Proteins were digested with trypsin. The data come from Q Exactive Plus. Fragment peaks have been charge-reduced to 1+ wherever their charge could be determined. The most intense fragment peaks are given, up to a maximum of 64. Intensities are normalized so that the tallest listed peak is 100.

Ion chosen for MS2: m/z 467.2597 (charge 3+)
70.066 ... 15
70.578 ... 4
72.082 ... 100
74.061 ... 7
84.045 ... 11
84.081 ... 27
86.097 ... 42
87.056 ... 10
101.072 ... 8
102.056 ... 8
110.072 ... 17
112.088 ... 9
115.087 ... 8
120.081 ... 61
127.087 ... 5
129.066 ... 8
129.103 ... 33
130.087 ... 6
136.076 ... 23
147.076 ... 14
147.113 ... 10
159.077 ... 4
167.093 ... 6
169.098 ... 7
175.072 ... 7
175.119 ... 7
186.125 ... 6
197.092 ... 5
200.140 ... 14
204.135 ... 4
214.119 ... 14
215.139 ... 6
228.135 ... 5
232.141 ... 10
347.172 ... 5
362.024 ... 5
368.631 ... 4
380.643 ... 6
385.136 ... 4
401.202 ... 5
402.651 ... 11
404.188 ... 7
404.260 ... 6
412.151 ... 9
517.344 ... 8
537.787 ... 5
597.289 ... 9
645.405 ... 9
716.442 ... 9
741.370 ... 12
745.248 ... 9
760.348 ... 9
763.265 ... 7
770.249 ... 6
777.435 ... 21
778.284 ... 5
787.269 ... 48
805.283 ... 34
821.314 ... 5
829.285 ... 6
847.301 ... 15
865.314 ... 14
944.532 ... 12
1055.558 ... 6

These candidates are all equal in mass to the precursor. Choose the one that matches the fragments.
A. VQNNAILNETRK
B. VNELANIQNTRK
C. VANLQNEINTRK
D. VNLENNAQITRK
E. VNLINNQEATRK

Best fit: D

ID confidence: near certain, 99%
Peak identities:
mz,ion
72.082,imm. V
86.097,imm. L/I
129.103,y1-H2O
84.081,imm. K-NH3
214.119,b2
944.532,y8
84.045,imm. E-H2O
87.056,imm. N
147.113,y1
716.442,y6
112.088,imm. R-NH3
645.405,y5
102.056,imm. E
101.072,imm. Q
517.344,y4
74.061,y1++
404.260,y3
186.125,a2
130.087,y1-NH3
1055.558,y9-H2O
197.092,b2-NH3